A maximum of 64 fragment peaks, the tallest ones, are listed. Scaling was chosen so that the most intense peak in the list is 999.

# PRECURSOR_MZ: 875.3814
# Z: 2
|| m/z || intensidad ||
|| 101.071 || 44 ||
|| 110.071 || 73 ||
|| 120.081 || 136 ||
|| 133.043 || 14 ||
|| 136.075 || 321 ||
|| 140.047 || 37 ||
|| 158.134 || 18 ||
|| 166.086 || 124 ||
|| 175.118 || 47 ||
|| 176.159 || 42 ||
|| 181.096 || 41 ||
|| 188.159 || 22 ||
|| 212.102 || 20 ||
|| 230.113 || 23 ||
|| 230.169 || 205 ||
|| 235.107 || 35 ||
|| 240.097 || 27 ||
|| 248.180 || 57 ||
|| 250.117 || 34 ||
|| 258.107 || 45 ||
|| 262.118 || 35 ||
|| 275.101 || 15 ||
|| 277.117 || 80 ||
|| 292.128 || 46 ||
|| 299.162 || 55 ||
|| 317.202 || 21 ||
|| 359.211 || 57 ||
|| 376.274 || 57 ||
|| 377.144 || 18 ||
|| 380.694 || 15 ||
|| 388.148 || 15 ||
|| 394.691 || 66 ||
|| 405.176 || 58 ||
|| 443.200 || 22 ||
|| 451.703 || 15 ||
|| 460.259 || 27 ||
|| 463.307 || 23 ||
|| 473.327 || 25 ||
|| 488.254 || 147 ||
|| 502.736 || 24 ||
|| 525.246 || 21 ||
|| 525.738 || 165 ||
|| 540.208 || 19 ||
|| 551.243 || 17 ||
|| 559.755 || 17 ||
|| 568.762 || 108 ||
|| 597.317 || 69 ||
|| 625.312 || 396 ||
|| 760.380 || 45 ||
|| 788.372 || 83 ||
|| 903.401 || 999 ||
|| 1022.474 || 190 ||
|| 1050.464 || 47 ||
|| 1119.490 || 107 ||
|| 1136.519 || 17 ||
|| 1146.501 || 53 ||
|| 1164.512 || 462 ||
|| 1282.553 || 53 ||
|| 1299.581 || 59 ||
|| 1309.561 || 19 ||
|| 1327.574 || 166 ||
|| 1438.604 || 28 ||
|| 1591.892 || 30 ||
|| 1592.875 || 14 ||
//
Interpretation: (tmt)-EEHYDFNYQEF
Estimated probability: 99%
Mods: a TMT 6/10/11-plex tag on the N-terminus; Formula: C78[13C]4H105N16[15N]O26; Calculated mass: 1748.7521 Da; Explained intensity: 80%; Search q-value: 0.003; Measured neutral mass: 1748.748 Da; Peptide ends: one end was not made by the enzyme; Residues whose order the peaks leave open: Q9-E10
Matched peaks: 101.071 imm Q | 110.071 imm H | 120.081 imm F | 136.075 imm Y | 166.086 y1 | 230.113 internal QE-CO | 230.169 cleaved tag | 240.097 internal QE-H2O | 258.107 internal QE | 262.118 internal FN | 277.117 y2-H2O | 292.128 internal YQ | 359.211 b1 | 377.144 internal DFN | 405.176 y3-H2O | 443.200 b5-H2O 2+ | 460.259 a2 | 488.254 b2 | 525.738 b6 2+ | 540.208 internal YDFN | 597.317 a3 | 625.312 b3 | 760.380 a4 | 788.372 b4 | 903.401 b5 | 1022.474 a6 | 1050.464 b6 | 1136.519 a7 | 1146.501 b7-H2O | 1164.512 b7 | 1299.581 a8 | 1309.561 b8-H2O | 1327.574 b8 | 1438.604 b9-NH3

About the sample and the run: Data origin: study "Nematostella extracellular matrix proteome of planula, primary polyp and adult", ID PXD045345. Sample origin: Nematostella vectensis. Sample details: material: decellularized mesoglea (extracellular matrix). Protease used: trypsin. Mass spectrometer used: Q Exactive.